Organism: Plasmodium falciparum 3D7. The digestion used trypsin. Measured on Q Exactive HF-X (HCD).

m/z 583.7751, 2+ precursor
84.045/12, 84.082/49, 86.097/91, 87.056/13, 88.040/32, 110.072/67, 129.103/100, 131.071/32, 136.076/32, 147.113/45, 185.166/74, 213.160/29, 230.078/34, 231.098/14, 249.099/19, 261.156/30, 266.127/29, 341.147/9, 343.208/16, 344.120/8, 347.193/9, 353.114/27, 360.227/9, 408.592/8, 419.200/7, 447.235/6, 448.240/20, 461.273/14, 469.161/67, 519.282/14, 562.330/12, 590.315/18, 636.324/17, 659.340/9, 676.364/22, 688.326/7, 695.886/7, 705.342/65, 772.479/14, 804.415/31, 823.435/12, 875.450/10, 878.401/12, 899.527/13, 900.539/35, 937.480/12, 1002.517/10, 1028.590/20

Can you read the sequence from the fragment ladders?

Precursor m/z 583.7751, charge 2+, neutral mass 1165.536 Da.

The y ions, taken from the C-terminus, build up from water plus a proton (19.018):
y1 147.113: +128.095 = K
y2 261.156: +114.043 = N
y3 360.227: +99.071 = V
y4 461.273: +101.046 = T
y6 676.364: +215.091 = maybe N + T, or Q + S; order not shown
y7 823.435: +147.071 = F
y8 937.480: +114.045 = N
MH+ minus the last y ion: 229.06 = maybe D + N; order not shown

b ions: N-terminus first, starting mass one proton (1.007):
b2 230.078: +229.071 = maybe D + N; order not shown
b3 344.120: +114.042 = N

What the steps support is [229.071 Da]NF[215.091 Da]TVNK; they leave the rest open.

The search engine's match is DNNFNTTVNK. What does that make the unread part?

DN accounts for the 229.071 gap (calc. 229.070).
NT accounts for the 215.091 gap (calc. 215.091).
Peptide mass: 1165.536 Da (calculated).

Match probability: 99%
Annotated peaks: imm(K-NH3) 84.082, imm(N) 87.056, a1 88.040, y1-H2O 129.103, y1 147.113, b2 230.078, y2 261.156, b3 344.120, y3 360.227, y4 461.273, y6-NH3 659.340, y6 676.364, y7 823.435, y8 937.480